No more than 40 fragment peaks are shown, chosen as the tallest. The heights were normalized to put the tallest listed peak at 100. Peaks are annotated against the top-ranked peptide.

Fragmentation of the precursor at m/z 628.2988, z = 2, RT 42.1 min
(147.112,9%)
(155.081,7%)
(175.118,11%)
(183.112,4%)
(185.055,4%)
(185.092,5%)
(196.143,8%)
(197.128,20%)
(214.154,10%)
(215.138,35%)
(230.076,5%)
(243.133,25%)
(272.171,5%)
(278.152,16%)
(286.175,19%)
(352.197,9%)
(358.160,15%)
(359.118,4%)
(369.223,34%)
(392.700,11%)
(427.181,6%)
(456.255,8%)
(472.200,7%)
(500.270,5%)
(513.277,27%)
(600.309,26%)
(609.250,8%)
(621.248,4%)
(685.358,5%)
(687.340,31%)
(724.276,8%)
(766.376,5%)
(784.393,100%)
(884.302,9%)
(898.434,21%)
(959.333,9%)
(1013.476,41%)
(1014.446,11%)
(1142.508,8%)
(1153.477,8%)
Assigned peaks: 175.118 y1 +R; 272.171 y2 +P; 369.223 y3 +P; 456.255 y4 +S; 513.277 y5 +G; 600.309 y6 +S; 687.340 y7 +S; 784.393 y8 +P; 392.700 y8^2; 898.434 y9 +N; 1142.508 y11 +ED; 243.133 b2 +LE; 358.160 b3 +D; 472.200 b4 +N; 352.197 y3-17; 766.376 y8-18; 215.138 a2; 185.092 int PS; 230.076 int DN; 359.118 int EDN
Proposed peptides:
1) LEDNPSSGSPPR (0.99)
Formula: C51H82N16O21 | Precursor error: -0.8 ppm | Matched intensity: 65% | Cleavages seen: 11 of 11 | Source protein: CTD small phosphatase-like protein 2 (CTDSPL2, Q05D32) | Stretches of unproven order: none

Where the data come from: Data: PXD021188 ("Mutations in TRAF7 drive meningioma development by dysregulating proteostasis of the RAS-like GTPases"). This one is from Homo sapiens. Tryptic digests of meningeal cells; about 3 µg peptides on an Ultimate 3000 RSLCnano with in-house C18 column and 140 min gradient, coupled to a Q Exactive HF; data-dependent top-16 acquisition, positive mode, HCD. The sample: material: primary meningeal cells; extract: tryptic digest, total proteome. The enzyme used for digestion was trypsin. The mass spectrometer was Q Exactive HF.